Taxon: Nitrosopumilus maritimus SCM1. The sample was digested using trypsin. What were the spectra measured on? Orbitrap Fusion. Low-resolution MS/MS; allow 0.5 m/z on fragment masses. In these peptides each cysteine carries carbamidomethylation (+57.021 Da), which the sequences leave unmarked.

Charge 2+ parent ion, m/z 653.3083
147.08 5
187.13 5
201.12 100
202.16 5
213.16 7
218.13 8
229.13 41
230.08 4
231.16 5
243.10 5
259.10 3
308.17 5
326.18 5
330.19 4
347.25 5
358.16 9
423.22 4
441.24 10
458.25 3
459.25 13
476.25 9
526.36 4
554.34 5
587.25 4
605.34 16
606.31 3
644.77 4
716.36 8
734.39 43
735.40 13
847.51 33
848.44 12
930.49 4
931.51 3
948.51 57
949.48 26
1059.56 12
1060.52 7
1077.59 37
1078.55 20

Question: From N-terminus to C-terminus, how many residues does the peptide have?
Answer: Length: 11 residues.

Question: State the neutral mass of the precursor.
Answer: (m/z − 1.00728) × 2 = 1304.602 Da.

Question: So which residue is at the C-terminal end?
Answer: Lysine, i.e. K.

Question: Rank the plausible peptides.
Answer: DLETLEEEEAK
Confidence: 99%
Other candidates: none close

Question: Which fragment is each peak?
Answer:
147.08	y_1
218.13	y_2
347.25	y_3
476.25	y_4
605.34	y_5
734.39	y_6
847.51	y_7
948.51	y_8
1077.59	y_9
229.13	b_2
358.16	b_3
459.25	b_4
458.25	y_4-H2O
716.36	y_6-H2O
930.49	y_8-H2O
1059.56	y_9-H2O
441.24	b_4-H2O
554.34	b_5-H2O
201.12	a_2
606.31	y_5 iso1
735.40	y_6 iso1
848.44	y_7 iso1
949.48	y_8 iso1
1078.55	y_9 iso1

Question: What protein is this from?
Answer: Small ribosomal subunit protein uS3 (rps3, A9A5I9), residues 239 to 249.

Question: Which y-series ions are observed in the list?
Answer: y1, y2, y3, y4, y5, y6, y7, y8 and y9.

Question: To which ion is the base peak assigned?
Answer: You are looking at a_2 at m/z 201.12, which corresponds to the first 2 residues (DL), charge 1+, minus CO.

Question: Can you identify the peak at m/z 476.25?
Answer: The ion at m/z 476.25 is y_4, corresponding to the last 4 residues (EEAK), charge 1+.